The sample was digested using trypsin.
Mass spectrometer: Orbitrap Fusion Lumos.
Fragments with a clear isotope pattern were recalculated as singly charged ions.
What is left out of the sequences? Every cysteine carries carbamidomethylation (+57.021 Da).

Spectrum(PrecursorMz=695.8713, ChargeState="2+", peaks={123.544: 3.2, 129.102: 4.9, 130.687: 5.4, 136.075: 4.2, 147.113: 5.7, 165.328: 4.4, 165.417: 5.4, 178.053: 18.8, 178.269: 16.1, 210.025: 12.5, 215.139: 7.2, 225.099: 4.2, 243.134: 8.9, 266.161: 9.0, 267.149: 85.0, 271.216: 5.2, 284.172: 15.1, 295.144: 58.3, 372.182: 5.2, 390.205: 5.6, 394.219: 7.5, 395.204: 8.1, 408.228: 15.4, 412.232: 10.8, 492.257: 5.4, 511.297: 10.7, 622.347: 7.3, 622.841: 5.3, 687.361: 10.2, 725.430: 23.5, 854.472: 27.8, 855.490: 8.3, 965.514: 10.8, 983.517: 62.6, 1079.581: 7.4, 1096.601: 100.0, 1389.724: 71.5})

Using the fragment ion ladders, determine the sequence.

Given a precursor m/z of 695.8713 and a charge of 2+, the neutral mass equals 1389.728 Da.

y ladder, starting at 19.018 for water plus a proton, read from the C-terminus:
y1 147.113: +128.095 = K
y2 284.172: +137.059 = H
y3 412.232: +128.060 = Q
y4 511.297: +99.065 = V
y6 725.430: +214.133 = a gap, perhaps L/I + T
y7 854.472: +129.042 = E
y8 983.517: +129.045 = E
y9 1096.601: +113.084 = L/I
The gap from the last y ion to the whole peptide (MH+) is 294.13, which corresponds to tentatively F + F

We read the b series from the N-terminus, starting from a proton (1.007):
b2 295.144: +294.137 = tentatively F + F
b3 408.228: +113.084 = L/I

What the steps support is <gap 294.137>LEE<gap 214.133>VQHK; they leave the rest open. L = Leu or Ile.

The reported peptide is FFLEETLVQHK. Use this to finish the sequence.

FF accounts for the 294.137 gap (calc. 294.137).
TL accounts for the 214.133 gap (calc. 214.132).
The peptide's calculated mass is 1389.729 Da.

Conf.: 0.99
Peak annotations: 1096.60 -> y9 | 267.15 -> a2 | 983.52 -> y8 | 295.14 -> b2 | 854.47 -> y7 | 725.43 -> y6 | 408.23 -> b3 | 284.17 -> y2 | 965.51 -> y8-H2O | 412.23 -> y3 | 511.30 -> y4 | 687.36 -> precursor-NH3++ | 266.16 -> y2-H2O | 243.13 -> int LE | 395.20 -> y3-NH3 | 394.22 -> y3-H2O | 1079.58 -> y9-NH3 | 215.14 -> int TL | 147.11 -> y1 | 390.21 -> int FLE | 492.26 -> y8++ | 129.10 -> y1-H2O